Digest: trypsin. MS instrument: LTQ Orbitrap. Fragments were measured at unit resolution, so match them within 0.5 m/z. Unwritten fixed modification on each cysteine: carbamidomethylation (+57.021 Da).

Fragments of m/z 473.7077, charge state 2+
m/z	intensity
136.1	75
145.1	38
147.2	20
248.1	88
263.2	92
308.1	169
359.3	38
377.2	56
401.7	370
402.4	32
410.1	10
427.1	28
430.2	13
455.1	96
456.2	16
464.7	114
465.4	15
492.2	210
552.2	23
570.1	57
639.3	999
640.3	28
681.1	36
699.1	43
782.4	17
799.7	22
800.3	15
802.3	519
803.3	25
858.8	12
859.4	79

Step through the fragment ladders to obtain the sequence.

Since the precursor at m/z 473.7077 has charge 2+, its neutral mass is 945.401 Da.

y ladder from the C-terminus, baseline water + proton = 19.018:
y2 248.1: +229.1 = a gap, perhaps D + N, or K/Q + T
y3 377.2: +129.1 = E
y4 492.2: +115.0 = D
y5 639.3: +147.1 = F
y6 802.3: +163.0 = Y
y7 859.4: +57.1 = G
From the end of the y ladder to the whole peptide (MH+): 87.0 = S

b ions, from the N-terminus, starting at a proton (1.007):
b2 145.1: +144.1 = a gap, perhaps G + S
b3 308.1: +163.0 = Y
b4 455.1: +147.0 = F
b5 570.1: +115.0 = D
b6 699.1: +129.0 = E
b7 800.3: +101.2 = T
Going from the last b ion to the whole peptide (MH+ minus water): 128.1 = K/Q

The matching peptide is SGYFDETK; 945.408 Da is its calculated mass. The steps do not tell K from Q, so the letters chosen there are not shown by the ladders.

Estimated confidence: near certain, 99%
Fragment matches: imm Y 136.1; b2 145.1; y2 248.1; b3 308.1; y3 377.2; y6++ 401.7; a4 427.1; b4 455.1; b4 isotope 456.2; precursor-H2O++ 464.7; y4 492.2; b5-H2O 552.2; b5 570.1; y5 639.3; y5 isotope 640.3; b6-H2O 681.1; b6 699.1; b7 800.3; y6 802.3; y6 isotope 803.3; y7 859.4